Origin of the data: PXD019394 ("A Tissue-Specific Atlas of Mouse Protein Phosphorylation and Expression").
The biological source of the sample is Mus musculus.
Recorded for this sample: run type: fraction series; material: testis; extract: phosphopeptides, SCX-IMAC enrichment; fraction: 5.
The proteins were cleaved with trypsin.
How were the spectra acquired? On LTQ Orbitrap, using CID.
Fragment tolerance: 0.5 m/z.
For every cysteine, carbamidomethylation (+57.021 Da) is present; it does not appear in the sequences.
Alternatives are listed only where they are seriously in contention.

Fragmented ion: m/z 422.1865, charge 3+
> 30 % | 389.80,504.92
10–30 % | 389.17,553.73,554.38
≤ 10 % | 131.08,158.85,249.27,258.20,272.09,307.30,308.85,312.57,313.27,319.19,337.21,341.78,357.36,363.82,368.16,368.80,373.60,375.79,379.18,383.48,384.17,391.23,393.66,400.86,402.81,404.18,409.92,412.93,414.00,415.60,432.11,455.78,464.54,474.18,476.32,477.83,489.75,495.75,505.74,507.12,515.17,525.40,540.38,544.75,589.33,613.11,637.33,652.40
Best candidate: SAGS(ph)RLT(ph)LSGR
P(correct): 0.98
Not ruled out: none in contention
Mass error: +0.2 ppm; Bonds covered: 5 of 10; Measured neutral mass: 1263.538 Da
Matched peaks: [(319.19, "y3"), (432.11, "y4"), (613.11, "y5"), (553.73, "y9²⁺"), (589.33, "y10²⁺"), (158.85, "b2"), (515.17, "y5-H3PO4"), (258.20, "y5-H3PO4²⁺"), (504.92, "y9-H3PO4²⁺"), (368.16, "b7-H3PO4²⁺"), (389.80, "precursor-H3PO4³⁺")]